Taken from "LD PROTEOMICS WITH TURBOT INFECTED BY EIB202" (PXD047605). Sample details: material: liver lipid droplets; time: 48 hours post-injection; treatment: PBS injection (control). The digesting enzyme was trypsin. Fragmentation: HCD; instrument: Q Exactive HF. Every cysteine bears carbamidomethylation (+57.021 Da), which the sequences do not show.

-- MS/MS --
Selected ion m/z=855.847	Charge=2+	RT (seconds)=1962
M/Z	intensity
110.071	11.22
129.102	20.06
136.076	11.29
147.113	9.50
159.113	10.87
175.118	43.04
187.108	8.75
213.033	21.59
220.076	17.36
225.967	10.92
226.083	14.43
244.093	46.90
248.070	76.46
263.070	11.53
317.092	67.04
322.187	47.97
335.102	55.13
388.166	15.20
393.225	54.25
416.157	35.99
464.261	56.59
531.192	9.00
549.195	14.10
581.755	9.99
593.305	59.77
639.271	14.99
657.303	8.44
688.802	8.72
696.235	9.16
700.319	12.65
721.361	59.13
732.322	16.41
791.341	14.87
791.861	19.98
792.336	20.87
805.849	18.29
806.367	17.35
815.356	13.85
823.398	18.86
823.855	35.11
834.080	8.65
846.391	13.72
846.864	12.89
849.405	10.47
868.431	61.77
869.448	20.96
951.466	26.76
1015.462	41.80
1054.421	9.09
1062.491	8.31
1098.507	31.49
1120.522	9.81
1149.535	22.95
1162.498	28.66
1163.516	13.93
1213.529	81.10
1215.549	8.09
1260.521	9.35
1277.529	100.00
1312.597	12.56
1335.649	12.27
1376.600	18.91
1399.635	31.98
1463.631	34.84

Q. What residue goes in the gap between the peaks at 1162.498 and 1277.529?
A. The residue matching the gap of 115.031 is aspartate (D), residue mass 115.027.

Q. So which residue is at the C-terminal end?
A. Arginine, written R.

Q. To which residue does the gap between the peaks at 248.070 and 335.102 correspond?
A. The residue matching the gap of 87.032 is serine (S), residue mass 87.032.

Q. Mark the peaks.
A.
ion	m/z
int. SV-CO	159.11
y_1	175.12
int. SV	187.11
a_2	220.08
b_2	248.07
int. DM(ox)	263.07
b_3-H2O	317.09
y_2	322.19
b_3	335.10
y_3	393.23
b_4-H2O	416.16
y_4	464.26
b_5-H2O	531.19
b_5	549.20
y_9++	581.76
y_5	593.31
y_10++	639.27
y_11++	688.80
b_6	696.24
y_12-CH4SO++	700.32
y_6	721.36
y_12++	732.32
parent-CH4SO++	823.86
y_7	868.43
y_8-CH4SO	951.47
y_8	1015.46
y_9-CH4SO	1098.51
y_9	1162.50
y_10-CH4SO	1213.53
y_10	1277.53
y_11-CH4SO	1312.60
y_11	1376.60
y_12-CH4SO	1399.64
y_12	1463.63

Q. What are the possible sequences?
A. SCSVDM(ox)M(ox)FQEAAFR - very high, 99%

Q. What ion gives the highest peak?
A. m/z 1277.529: y_10, the last 10 residues (DMMFQEAAFR), charge 1+.